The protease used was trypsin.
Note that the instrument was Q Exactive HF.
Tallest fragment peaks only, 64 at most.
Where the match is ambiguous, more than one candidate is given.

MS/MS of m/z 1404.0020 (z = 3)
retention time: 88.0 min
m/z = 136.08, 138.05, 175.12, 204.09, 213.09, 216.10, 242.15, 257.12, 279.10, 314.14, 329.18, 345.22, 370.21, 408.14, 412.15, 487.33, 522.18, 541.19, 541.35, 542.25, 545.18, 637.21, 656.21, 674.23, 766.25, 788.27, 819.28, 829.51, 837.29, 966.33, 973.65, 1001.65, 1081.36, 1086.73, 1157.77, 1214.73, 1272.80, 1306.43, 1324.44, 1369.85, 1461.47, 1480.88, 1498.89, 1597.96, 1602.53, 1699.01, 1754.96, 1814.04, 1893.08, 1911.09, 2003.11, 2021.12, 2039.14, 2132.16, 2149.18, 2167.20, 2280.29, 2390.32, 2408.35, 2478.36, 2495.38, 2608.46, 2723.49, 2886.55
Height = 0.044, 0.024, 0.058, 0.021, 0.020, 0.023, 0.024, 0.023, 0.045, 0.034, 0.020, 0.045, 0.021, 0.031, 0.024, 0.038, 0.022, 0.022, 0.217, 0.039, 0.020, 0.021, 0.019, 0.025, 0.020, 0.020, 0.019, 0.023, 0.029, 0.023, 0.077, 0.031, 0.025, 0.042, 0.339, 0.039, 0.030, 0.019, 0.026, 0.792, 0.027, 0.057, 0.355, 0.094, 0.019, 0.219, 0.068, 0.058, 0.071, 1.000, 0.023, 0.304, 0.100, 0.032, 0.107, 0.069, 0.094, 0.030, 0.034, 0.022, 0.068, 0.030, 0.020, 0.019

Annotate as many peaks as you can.
136.08 Imm-Y; 175.12 y1; 213.09 int. PD; 216.10 int. SQ; 242.15 int. QL; 257.12 int. QQ; 279.10 b2; 314.14 int. PDT; 329.18 int. LSQ; 345.22 y3; 370.21 int. QLQ; 408.14 b3; 487.33 y6++; 522.18 int. DQDY; 541.35 y5; 542.25 int. PDTVE; 819.28 b8-H2O; 829.51 int. PDAIK[+304.2071]; 837.29 b8; 966.33 b9; 973.65 y6; 1081.36 b10; 1086.73 y7; 1157.77 y8; 1272.80 y9; 1306.43 b12-H2O; 1324.44 b12; 1369.85 y10; 1480.88 y11-H2O; 1498.89 y11; 1597.96 y12; 1602.53 b14; 1699.01 y13; 1814.04 y14; 1893.08 y15-H2O; 1911.09 y15; 2021.12 y16-H2O; 2039.14 y16; 2149.18 y17-H2O; 2167.20 y17; 2280.29 y18; 2390.32 y19-H2O; 2408.35 y19; 2478.36 y20-NH3; 2495.38 y20; 2608.46 y21; 2723.49 y22; 2886.55 y23

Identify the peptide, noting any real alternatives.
{"YDEEGGGEEDQDYDLSQLQQPDTVEPDAIK[+304.2071]PVGIR": "99%"}